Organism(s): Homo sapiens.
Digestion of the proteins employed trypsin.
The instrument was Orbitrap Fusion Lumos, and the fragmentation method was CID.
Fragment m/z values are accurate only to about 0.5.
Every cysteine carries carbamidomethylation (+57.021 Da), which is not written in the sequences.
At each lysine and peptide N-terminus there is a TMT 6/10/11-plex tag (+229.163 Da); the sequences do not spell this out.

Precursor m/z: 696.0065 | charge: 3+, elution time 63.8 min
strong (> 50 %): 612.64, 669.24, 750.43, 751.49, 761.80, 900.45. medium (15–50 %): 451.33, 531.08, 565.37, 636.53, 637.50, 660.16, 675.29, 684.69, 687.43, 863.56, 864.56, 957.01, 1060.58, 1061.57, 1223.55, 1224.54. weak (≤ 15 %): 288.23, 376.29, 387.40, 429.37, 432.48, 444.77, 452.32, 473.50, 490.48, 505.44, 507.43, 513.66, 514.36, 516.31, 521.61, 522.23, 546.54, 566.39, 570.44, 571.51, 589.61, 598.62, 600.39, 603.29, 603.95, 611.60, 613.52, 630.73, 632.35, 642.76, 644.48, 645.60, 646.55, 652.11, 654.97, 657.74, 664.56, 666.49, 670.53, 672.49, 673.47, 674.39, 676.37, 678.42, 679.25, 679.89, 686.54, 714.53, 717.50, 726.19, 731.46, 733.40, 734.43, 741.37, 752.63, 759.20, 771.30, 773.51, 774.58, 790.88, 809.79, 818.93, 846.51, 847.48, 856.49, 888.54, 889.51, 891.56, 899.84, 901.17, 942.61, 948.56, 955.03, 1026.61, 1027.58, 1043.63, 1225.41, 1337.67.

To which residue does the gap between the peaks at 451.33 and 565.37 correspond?
It works out to 114.04, which fits asparagine (N) (residue mass 114.04).

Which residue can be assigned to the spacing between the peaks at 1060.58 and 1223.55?
gap=162.97; residue=tyrosine (Y); residue mass=163.06

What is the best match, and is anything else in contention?
AQSQEDGDYINANYIR
Match probability: 0.99
Competing matches: none

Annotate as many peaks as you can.
288.23 → y_2
451.33 → y_3
565.37 → y_4
636.53 → y_5
750.43 → y_6
863.56 → y_7
432.48 → y_7^2
1026.61 → y_8
429.37 → b_2
516.31 → b_3
644.48 → b_4
773.51 → b_5
888.54 → b_6
1060.58 → b_8
531.08 → b_8^2
1223.55 → b_9
612.64 → b_9^2
669.24 → b_10^2
761.80 → b_12^2
899.84 → b_14^2
733.40 → y_6-NH3
846.51 → y_7-NH3
603.29 → b_9-H2O^2
452.32 → y_3 iso1
774.58 → b_5 iso1
889.51 → b_6 iso1

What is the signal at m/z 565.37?
The peak at m/z 565.37 is assigned to y_4, which represents the last 4 residues (NYIR), charge 1+.

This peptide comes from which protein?
Tyrosine-protein phosphatase non-receptor type 7 (PTPN7, P35236), residues 141 to 156.

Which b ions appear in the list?
b2, b3, b4, b5, b6, b8, b9, b10, b12 and b14.